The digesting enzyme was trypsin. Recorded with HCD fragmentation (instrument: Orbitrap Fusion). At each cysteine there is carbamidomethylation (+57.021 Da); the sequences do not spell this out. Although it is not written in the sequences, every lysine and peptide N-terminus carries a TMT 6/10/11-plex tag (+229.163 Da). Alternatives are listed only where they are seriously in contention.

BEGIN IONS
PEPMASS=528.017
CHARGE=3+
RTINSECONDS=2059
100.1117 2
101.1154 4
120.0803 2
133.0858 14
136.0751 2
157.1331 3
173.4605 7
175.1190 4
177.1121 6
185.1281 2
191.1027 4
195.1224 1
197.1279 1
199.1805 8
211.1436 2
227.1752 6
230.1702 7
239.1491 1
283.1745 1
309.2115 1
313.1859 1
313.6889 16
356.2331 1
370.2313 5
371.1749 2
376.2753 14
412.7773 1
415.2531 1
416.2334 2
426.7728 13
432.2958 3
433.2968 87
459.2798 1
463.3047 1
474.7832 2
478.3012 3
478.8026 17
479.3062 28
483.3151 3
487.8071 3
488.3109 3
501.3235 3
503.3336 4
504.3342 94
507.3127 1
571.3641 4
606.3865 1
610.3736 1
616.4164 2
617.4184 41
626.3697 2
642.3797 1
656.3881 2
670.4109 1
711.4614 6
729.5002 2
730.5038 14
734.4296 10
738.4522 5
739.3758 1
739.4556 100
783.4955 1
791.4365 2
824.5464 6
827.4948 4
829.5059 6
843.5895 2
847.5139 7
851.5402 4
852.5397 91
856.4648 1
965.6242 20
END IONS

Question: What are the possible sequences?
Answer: {"EGIPLIILAGK": "secure, 99%"}

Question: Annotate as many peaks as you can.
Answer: 376.2753 [y1 +K]; 433.2968 [y2 +G]; 504.3342 [y3 +A]; 617.4184 [y4 +L]; 309.2115 [y4 2+]; 730.5038 [y5 +I]; 843.5895 [y6 +I]; 416.2334 [b2 +EG]; 626.3697 [b4 +IP]; 739.4556 [b5 +L]; 852.5397 [b6 +I]; 965.6242 [b7 +I]; 501.3235 [a3]; 711.4614 [a5]; 824.5464 [a6]; 157.1331 [LA-CO internal]; 185.1281 [LA internal]; 199.1805 [LI-CO internal]; 211.1436 [IP internal]; 227.1752 [LI internal]; 230.1702 [intact tag]

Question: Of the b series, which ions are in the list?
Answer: b2, b4, b5, b6 and b7.

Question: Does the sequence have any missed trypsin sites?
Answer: Zero missed sites.